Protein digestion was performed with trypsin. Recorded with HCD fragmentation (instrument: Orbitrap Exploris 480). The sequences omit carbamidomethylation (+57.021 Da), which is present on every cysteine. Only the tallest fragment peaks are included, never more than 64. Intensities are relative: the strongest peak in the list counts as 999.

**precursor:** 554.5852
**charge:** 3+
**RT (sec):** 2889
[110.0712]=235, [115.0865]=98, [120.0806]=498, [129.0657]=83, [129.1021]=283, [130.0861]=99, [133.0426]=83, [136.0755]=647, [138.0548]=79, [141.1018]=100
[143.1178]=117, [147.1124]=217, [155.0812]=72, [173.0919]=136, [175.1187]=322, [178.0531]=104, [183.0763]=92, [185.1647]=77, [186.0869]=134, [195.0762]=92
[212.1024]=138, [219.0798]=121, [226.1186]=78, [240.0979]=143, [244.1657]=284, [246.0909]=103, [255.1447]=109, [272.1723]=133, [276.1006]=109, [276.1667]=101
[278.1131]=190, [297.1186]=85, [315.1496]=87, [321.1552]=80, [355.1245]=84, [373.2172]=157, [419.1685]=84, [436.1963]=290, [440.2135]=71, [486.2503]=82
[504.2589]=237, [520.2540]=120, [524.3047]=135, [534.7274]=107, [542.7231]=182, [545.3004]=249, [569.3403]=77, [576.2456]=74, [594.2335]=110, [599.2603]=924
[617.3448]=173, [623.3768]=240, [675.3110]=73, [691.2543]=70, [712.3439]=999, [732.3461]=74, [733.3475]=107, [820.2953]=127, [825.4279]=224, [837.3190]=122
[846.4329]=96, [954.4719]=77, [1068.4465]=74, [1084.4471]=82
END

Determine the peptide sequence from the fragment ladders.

Precursor m/z 554.5852, charge 3+, neutral mass 1660.734 Da.

Reading from the C-terminal end, the y series starts at water plus a proton (19.018):
y1 175.1187: +156.1009 = R
y2 276.1667: +101.0480 = T
y3 436.1963: +160.0296 = C(+57.02)
y4 599.2603: +163.0640 = Y
y5 712.3439: +113.0836 = L/I
y6 825.4279: +113.0840 = L/I
y7 954.4719: +129.0440 = E
Subtracting the last y ion from MH+: 707.27 = residues not identified by this step

Start at 1.007 (a proton) and follow the b series from the N-terminus:
b2 278.1131: +277.1058 = possibly N + Y
b(n) 594.2335: +316.1204 = possibly C(+57.02) + R
b(n) 837.3190: +243.0855 = possibly D + Q, or E + N, or G + W

b 594.2335 plus y 954.4719 differs from the neutral mass plus two protons by 114.04 = N

Sequence with mass gaps: [277.1058 Da][316.1204 Da]NELLYCTR. Each L may be isoleucine.

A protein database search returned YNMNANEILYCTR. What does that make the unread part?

YN accounts for the 277.1058 gap (calc. 277.106).
MNA accounts for the 316.1204 gap (calc. 316.121).
Its calculated mass is 1660.734 Da, and the precursor gives 1660.734.

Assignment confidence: 99%
Fragment assignments: 133.04 [immonium C(cam)]; 136.08 [immonium Y]; 175.12 [y1]; 276.17 [y2]; 278.11 [b2]; 419.17 [y3-17]; 436.20 [y3]; 594.23 [b5]; 599.26 [y4]; 691.25 [b6-17]; 712.34 [y5]; 820.30 [b7-17]; 825.43 [y6]; 837.32 [b7]; 954.47 [y7]